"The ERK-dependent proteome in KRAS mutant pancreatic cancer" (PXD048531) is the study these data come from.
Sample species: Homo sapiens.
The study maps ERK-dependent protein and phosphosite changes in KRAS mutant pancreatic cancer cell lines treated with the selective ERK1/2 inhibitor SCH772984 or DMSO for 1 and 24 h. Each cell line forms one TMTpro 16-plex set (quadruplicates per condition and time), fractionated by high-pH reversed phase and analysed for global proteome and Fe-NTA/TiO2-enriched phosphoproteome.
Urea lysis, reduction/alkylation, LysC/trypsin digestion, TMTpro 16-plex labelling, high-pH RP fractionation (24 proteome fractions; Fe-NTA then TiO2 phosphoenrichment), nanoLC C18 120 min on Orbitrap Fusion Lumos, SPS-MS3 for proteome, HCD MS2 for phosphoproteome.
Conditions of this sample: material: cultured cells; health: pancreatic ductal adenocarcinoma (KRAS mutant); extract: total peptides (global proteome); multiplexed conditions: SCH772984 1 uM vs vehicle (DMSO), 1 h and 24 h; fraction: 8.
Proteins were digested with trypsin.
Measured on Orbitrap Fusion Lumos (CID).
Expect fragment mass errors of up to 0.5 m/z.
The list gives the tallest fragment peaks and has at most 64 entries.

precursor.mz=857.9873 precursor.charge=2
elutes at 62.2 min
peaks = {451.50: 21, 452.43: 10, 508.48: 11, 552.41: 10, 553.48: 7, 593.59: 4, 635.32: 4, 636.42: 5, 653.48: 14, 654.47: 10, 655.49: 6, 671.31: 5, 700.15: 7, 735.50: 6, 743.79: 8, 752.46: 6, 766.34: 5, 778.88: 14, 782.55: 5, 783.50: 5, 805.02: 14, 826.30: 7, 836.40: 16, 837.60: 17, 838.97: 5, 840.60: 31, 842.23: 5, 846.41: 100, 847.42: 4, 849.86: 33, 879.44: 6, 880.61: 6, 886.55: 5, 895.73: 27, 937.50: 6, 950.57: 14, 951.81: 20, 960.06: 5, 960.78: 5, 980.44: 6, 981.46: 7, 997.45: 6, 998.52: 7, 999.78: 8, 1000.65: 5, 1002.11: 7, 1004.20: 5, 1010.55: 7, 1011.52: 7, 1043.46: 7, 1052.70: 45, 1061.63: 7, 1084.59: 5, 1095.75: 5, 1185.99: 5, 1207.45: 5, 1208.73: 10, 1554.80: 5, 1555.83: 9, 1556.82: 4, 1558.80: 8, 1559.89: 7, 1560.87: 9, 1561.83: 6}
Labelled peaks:
y1 +K(tmtpro)	451.50
y2 +G	508.48
y4 +NL	735.50
y5 +T	836.40
b3 +(tmtpro)-SNE	635.32
b4 +M	766.34
b5 +I	879.44
b6 +T	980.44
y9-H2O++	653.48
Candidates:
1. (tmtpro)-SNEMITNLGK(tmtpro), fairly high, 90%
PTMs: a TMTpro tag on the N-terminus and a TMTpro tag on K10
Calculated mass: 1713.9581 Da
Matched intensity: 13%
Backbone bonds with an ion: 6 of 9
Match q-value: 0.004
Precursor neutral mass: 1713.960 Da